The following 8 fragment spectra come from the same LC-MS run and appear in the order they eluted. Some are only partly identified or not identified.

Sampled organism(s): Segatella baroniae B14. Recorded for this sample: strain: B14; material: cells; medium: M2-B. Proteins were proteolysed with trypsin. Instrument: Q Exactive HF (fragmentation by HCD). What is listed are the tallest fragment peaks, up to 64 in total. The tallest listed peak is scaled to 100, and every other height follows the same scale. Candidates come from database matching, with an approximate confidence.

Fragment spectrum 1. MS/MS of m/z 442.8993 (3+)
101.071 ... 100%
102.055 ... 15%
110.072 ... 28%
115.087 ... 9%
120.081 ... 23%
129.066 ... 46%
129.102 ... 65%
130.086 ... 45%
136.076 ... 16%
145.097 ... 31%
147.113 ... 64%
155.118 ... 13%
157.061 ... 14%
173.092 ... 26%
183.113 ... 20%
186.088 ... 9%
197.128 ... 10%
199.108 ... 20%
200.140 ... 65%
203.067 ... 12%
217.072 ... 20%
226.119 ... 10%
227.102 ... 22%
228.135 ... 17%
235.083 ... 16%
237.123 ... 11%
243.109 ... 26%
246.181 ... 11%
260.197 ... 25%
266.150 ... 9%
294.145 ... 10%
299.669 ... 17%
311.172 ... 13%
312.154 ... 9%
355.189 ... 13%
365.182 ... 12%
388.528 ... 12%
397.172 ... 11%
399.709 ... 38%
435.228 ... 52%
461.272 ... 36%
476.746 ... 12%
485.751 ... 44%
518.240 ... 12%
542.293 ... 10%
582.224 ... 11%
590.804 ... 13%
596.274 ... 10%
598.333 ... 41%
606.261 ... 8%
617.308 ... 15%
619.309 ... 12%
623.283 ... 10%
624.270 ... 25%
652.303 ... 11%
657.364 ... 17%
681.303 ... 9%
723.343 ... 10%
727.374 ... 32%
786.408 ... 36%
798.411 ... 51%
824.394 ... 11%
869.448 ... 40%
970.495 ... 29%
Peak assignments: [(101.07, "a2"), (102.06, "imm(E)"), (110.07, "imm(H)"), (129.07, "b2"), (129.10, "y1-H2O"), (130.09, "y1-NH3"), (145.10, "int TA-CO"), (147.11, "y1"), (173.09, "int TA"), (186.09, "int AN"), (200.14, "int NL-CO"), (228.14, "int NL"), (243.11, "b3"), (246.18, "y2"), (299.67, "y5 2+"), (355.19, "y6-H2O 2+"), (399.71, "y7 2+"), (435.23, "y8 2+"), (461.27, "y4"), (476.75, "y9-H2O 2+"), (485.75, "y9 2+"), (542.29, "y10 2+"), (590.80, "y11-NH3 2+"), (598.33, "y5"), (727.37, "y6"), (798.41, "y7"), (869.45, "y8"), (970.50, "y9")]
Peptide matches:
1) GANLTAAEHSQVK at M+1 (99%)
Cleavages seen: 10 of 12
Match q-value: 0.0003
Observed mass: 1325.676 Da (M+1 peak)

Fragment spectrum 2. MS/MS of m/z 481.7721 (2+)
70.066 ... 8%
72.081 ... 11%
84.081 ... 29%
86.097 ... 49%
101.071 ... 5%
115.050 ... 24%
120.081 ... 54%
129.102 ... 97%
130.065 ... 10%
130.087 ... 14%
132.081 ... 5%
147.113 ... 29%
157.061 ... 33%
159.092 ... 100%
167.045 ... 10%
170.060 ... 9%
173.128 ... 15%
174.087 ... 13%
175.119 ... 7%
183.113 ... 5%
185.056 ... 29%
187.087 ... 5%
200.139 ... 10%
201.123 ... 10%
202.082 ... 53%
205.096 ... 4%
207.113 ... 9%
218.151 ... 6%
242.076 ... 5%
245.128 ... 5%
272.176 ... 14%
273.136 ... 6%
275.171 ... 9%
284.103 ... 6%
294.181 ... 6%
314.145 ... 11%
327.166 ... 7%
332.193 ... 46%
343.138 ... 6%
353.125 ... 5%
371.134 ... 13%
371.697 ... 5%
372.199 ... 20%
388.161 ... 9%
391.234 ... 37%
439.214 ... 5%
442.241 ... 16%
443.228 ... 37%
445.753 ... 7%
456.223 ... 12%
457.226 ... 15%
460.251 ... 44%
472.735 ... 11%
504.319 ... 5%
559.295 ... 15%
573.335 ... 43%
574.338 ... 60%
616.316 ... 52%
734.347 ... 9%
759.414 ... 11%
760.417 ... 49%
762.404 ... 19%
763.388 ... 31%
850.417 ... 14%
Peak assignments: [(70.07, "imm(P)"), (84.08, "imm(K-NH3)"), (86.10, "imm(L/I)"), (120.08, "imm(F)"), (129.10, "y1-H2O"), (130.09, "y1-NH3"), (147.11, "y1"), (183.11, "b2-NH3"), (200.14, "b2"), (294.18, "y2"), (391.23, "y3"), (445.75, "y7 2+"), (504.32, "y4"), (762.40, "y6")]
Peptide matches:
1) AKEEIPFK at M+1 (90%)
Cleavages seen: 6 of 7
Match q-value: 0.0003
Observed mass: 961.530 Da (M+1 peak)

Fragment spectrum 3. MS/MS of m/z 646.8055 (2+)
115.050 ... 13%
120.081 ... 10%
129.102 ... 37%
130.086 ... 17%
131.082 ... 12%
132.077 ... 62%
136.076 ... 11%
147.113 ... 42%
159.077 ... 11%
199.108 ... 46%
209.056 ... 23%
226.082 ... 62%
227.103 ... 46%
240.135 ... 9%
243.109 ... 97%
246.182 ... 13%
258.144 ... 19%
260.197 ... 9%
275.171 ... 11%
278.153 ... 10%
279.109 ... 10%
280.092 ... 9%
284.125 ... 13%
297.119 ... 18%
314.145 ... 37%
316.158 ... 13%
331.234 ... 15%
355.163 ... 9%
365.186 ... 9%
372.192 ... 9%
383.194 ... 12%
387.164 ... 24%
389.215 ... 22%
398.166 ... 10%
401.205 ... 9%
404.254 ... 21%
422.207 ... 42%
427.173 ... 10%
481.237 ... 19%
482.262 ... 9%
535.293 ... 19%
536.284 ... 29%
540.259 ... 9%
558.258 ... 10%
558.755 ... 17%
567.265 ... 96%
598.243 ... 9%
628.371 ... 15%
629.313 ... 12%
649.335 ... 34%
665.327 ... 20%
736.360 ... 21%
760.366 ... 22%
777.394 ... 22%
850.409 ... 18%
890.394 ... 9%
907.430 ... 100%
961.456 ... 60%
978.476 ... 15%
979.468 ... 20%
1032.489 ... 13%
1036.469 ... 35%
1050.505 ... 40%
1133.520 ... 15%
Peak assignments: [(129.10, "y1-H2O"), (130.09, "y1-NH3"), (147.11, "y1"), (226.08, "b2-NH3"), (240.14, "int IGS-H2O"), (243.11, "b2"), (258.14, "int IGS"), (278.15, "y2"), (297.12, "b3-NH3"), (314.15, "b3"), (365.19, "y3"), (422.21, "y4"), (481.24, "y8-H2O 2+"), (535.29, "y5"), (649.34, "y6"), (760.37, "y7-NH3"), (777.39, "y7"), (961.46, "y8-H2O"), (979.47, "y8"), (1032.49, "y9-H2O"), (1050.51, "y9")]
Peptide matches:
1) NQAW[Oxidation]QNIGSMK (90%)
Cleavages seen: 9 of 10
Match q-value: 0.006
Observed mass: 1291.596 Da

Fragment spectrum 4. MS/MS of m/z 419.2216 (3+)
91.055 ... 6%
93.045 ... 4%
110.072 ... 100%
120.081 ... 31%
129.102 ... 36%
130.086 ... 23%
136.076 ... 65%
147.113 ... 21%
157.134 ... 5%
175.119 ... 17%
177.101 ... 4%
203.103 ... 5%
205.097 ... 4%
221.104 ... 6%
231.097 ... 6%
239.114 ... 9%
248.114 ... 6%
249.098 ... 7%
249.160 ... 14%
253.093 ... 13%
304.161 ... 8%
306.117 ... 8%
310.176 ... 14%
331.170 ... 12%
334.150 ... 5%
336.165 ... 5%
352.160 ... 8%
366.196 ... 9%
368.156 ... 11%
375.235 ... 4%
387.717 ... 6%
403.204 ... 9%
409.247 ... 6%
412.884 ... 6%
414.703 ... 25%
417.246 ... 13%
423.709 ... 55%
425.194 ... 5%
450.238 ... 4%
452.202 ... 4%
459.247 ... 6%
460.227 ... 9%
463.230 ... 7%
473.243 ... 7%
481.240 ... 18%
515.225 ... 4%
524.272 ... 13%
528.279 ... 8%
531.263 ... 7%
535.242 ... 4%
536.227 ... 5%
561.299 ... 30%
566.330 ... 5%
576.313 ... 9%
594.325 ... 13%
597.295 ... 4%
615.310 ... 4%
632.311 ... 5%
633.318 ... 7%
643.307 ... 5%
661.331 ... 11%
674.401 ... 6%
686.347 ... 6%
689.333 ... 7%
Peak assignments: [(110.07, "imm(H)"), (129.10, "y1-H2O"), (130.09, "y1-NH3"), (136.08, "imm(Y)"), (147.11, "y1"), (203.10, "int TE-CO"), (221.10, "b2-H2O"), (231.10, "int TE"), (239.11, "b2"), (253.09, "int HD"), (310.18, "y2"), (331.17, "y5 2+"), (352.16, "int HDV"), (366.20, "b6 2+"), (368.16, "b3"), (409.25, "y3"), (412.88, "p-H2O 3+"), (414.70, "b7-H2O 2+"), (423.71, "b7 2+"), (463.23, "b4-H2O"), (473.24, "b8 2+"), (481.24, "b4"), (515.23, "int HDVY"), (524.27, "y4"), (566.33, "a5"), (576.31, "b5-H2O"), (594.33, "b5"), (661.33, "y5")]
Peptide matches:
1) HTELLHDVYK at M+1 (99%)
Cleavages seen: 8 of 9
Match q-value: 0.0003
Observed mass: 1254.643 Da (M+1 peak)

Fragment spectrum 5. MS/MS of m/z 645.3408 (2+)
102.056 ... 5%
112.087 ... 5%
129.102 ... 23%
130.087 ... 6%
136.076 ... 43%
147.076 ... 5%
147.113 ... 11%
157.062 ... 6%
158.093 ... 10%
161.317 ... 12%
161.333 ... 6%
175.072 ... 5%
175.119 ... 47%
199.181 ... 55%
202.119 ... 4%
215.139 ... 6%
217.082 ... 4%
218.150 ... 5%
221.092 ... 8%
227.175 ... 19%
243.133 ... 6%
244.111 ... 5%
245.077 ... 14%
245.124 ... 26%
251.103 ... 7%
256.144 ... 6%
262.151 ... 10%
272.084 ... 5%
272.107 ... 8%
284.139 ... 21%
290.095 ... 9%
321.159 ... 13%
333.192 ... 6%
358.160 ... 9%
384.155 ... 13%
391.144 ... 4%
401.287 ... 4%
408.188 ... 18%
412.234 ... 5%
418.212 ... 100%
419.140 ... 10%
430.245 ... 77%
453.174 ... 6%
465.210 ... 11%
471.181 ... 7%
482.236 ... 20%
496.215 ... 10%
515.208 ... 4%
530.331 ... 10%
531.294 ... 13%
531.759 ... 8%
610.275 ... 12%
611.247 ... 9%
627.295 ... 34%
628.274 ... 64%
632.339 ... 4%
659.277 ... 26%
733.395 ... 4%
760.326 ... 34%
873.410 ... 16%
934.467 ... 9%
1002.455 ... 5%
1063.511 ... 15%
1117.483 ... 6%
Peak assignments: [(102.06, "imm(E)"), (129.10, "y1-H2O"), (130.09, "y1-NH3"), (147.11, "y1"), (199.18, "a2"), (227.18, "b2"), (321.16, "y2"), (418.21, "y3"), (531.29, "y4"), (632.34, "y5"), (733.40, "y6"), (934.47, "y8"), (1063.51, "y9")]
Peptide matches:
1) LIESNTTIPC[Propionamide]K (75%)
Observed mass: 1288.667 Da

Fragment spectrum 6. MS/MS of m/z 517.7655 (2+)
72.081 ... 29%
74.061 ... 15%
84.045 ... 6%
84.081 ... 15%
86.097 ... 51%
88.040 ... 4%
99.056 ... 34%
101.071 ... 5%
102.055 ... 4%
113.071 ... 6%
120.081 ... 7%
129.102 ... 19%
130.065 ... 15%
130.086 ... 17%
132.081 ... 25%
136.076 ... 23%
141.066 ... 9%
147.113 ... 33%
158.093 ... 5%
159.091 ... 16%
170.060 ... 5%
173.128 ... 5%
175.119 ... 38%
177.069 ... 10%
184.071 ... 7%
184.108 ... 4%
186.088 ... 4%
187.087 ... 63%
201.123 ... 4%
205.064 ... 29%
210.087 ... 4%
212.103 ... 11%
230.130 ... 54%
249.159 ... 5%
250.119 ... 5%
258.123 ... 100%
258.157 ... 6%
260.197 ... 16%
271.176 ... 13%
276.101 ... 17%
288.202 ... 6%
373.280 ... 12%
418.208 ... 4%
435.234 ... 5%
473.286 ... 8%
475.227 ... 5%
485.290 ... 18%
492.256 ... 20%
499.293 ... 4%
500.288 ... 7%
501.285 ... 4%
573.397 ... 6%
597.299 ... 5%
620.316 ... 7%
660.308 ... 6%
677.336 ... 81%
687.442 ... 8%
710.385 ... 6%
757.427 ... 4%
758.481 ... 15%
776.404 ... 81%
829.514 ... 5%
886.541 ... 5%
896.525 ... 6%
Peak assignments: [(72.08, "imm(V)"), (84.05, "imm(Q-NH3)"), (101.07, "imm(Q)"), (136.08, "imm(Y)"), (158.09, "y1-NH3"), (159.09, "imm(W)"), (175.12, "y1"), (186.09, "int GQ"), (230.13, "a2"), (258.12, "b2"), (418.21, "y3-NH3"), (435.23, "y3"), (475.23, "y4-NH3"), (492.26, "y4"), (620.32, "y5"), (660.31, "y6-NH3"), (677.34, "y6"), (776.40, "y7")]
Peptide matches:
1) AWVGQGPYR at M+1 (99%)
Cleavages seen: 6 of 8
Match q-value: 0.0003
Observed mass: 1033.516 Da (M+1 peak)

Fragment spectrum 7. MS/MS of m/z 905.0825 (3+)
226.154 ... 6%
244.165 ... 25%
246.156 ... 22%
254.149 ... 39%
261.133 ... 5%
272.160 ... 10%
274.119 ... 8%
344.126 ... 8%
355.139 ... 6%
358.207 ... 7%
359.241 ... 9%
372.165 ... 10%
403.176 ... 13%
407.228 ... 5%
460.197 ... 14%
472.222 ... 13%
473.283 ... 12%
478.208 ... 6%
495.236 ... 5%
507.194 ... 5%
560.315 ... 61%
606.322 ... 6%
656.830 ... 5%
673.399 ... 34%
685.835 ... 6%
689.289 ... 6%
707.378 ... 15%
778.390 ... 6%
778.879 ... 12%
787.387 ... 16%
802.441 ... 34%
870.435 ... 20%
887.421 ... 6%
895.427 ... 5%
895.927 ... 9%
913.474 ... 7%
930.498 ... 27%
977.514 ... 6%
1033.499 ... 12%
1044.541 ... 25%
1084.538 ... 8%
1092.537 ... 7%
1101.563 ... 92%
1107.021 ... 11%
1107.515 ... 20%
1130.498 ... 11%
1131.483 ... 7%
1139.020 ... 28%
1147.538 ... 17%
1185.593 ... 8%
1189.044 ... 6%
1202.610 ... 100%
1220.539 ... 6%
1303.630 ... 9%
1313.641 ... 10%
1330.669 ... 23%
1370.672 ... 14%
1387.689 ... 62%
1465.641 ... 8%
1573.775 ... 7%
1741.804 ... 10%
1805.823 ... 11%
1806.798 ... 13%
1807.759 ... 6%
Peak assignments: [(226.15, "y2-H2O"), (244.17, "y2"), (254.15, "b3-H2O"), (272.16, "b3"), (344.13, "int PMD"), (358.21, "y3"), (472.22, "int PMDK"), (507.19, "int YPMD"), (606.32, "y5"), (707.38, "y6"), (870.44, "y7"), (1033.50, "y8"), (1107.02, "y19-CH4SO 2+"), (1107.52, "y19-CH4SO 2+ M+1"), (1130.50, "y9-NH3"), (1139.02, "y19 2+"), (1147.54, "y9"), (1220.54, "y20 2+"), (1303.63, "y11"), (1465.64, "b13"), (1741.80, "y15-CH4SO"), (1805.82, "y15")]
Peptide matches:
1) ASIYPMDKPM[Oxidation]EEGVNYYTTFNPK at M+2 (65%)
2) ASIYPM[Oxidation]DKPMEEGVNYYTTFNPK at M+2 (30%)
Observed mass: 2712.226 Da (M+2 peak)

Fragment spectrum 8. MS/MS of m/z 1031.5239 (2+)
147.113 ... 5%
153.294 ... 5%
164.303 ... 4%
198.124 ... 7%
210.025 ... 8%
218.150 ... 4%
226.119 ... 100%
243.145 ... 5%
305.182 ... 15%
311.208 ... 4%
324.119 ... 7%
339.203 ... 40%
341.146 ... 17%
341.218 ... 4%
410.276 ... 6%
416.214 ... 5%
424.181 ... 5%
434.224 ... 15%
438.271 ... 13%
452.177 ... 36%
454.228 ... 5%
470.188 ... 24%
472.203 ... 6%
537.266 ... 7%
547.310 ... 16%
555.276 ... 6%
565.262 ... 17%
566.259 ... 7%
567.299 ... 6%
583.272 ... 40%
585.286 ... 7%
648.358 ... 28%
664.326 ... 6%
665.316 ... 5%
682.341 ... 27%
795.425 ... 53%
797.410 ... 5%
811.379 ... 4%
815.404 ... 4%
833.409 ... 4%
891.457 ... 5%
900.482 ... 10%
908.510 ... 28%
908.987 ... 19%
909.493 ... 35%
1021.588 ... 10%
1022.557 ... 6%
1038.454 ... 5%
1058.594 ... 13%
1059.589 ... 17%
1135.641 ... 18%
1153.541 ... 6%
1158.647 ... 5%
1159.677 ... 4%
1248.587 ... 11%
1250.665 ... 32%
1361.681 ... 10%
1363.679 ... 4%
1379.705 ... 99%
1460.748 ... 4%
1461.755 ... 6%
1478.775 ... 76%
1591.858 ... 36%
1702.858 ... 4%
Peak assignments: [(147.11, "y1"), (198.12, "int PQ-CO"), (218.15, "y2"), (226.12, "int PQ"), (305.18, "y3"), (324.12, "b3-H2O"), (339.20, "int PQL"), (341.15, "int DPQ"), (341.22, "int QLV"), (416.21, "y4-H2O"), (434.22, "y4"), (438.27, "int PQLV"), (452.18, "b4-H2O"), (454.23, "int DPQL"), (470.19, "b4"), (472.20, "int EDNL"), (547.31, "y5"), (555.28, "a5"), (565.26, "b5-H2O"), (583.27, "b5"), (648.36, "y6"), (664.33, "b6-H2O"), (665.32, "b6-NH3"), (682.34, "b6"), (795.43, "y7"), (811.38, "b7"), (900.48, "y16-NH3 2+"), (908.51, "y8"), (908.99, "y16 2+"), (909.49, "y16 2+ M+1"), (1021.59, "y9"), (1135.64, "y10"), (1153.54, "b10"), (1250.67, "y11"), (1379.71, "y12"), (1461.76, "y13-NH3"), (1478.78, "y13"), (1591.86, "y14")]
Peptide matches:
1) EDPQLVEDNLIFTLESAK at M+1 (99%)
Cleavages seen: 15 of 17
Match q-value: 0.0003
Observed mass: 2061.033 Da (M+1 peak)